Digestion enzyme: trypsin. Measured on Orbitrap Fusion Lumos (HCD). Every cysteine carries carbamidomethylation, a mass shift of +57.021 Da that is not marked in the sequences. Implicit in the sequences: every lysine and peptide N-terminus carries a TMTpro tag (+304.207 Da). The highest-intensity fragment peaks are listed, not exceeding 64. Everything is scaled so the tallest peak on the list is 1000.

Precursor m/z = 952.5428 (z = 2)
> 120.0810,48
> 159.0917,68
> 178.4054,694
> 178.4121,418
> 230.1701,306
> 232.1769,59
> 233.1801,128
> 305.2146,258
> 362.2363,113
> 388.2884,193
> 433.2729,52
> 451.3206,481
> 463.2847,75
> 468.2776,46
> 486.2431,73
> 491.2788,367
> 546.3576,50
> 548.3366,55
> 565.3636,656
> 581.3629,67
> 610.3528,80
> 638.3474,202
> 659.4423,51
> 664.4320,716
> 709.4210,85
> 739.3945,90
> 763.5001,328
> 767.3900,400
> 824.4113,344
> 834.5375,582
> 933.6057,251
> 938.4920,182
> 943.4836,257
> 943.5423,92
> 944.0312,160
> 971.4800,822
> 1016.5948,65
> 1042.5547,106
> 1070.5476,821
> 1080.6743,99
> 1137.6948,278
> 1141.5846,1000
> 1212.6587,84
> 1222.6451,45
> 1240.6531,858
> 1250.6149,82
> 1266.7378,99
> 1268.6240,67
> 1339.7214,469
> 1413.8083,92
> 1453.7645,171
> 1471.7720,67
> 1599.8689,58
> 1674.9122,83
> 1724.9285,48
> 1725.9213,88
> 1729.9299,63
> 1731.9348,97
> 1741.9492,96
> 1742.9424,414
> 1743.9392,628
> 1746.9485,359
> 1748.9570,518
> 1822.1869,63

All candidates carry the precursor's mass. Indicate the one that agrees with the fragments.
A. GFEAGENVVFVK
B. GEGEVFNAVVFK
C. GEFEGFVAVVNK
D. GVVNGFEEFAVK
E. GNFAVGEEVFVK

Answer: C
A count of matched b and y ions gives 5 for A, 5 for B, 21 for C, 3 for D and 3 for E.

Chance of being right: 0.99
Matched peaks: {"b8": 1141.5846, "b9": 1240.6531, "b6": 971.4800, "b7": 1070.5476, "y3": 664.4320, "y2": 565.3636, "y5": 834.5375, "y1": 451.3206, "b10": 1339.7214, "b4": 767.3900, "b2": 491.2788, "b5": 824.4113, "y4": 763.5001, "y8": 1137.6948, "intact tag": 305.2146, "a6": 943.4836, "y6": 933.6057, "b3": 638.3474, "b11": 1453.7645, "prec-NH3^2": 944.0312, "b1": 362.2363, "a7": 1042.5547, "y7": 1080.6743, "y9": 1266.7378, "y10": 1413.8083, "prec-H2O^2": 943.5423, "a4": 739.3945, "a9": 1212.6587, "a3": 610.3528, "a2": 463.2847, "y2-NH3": 548.3366, "immonium F": 120.0810, "b9-H2O": 1222.6451}